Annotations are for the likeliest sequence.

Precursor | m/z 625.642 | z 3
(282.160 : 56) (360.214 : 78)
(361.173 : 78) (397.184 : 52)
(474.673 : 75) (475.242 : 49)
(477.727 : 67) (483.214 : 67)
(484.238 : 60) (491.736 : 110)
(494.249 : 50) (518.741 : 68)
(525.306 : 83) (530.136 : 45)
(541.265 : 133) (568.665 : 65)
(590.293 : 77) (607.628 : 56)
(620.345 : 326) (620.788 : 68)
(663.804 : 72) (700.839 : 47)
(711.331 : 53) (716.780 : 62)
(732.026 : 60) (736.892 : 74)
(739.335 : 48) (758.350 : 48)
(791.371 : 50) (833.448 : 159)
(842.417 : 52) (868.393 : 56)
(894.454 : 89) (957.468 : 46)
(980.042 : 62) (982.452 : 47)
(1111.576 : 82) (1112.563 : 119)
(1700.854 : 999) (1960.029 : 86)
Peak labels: 360.214 y7++, 620.345 y6, 758.350 b14++, 833.448 y8, 842.417 y16-NH3++, 894.454 y17++, 1111.576 y10, 1700.854 y16
Proposed peptides:
* SSPGGLQHMFNVPYGVGK 85%
Molecular formula: C84H127N23O24S
Bond coverage: 7 of 17
Precursor neutral mass: 1873.904 Da
Residues the ladder does not order: P3-H8, M9-F10, P13-Y14, G15-K18

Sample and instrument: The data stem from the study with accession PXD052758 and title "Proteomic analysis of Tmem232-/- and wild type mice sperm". Species of origin: Mus musculus. The sample: material: sperm from caudal epididymis; time: 8 weeks old; multiplexed genotypes: Tmem232 knockout and wild type. Proteolysis: trypsin. The instrument used was timsTOF Pro. Note that fragments of known charge are reported as if singly charged.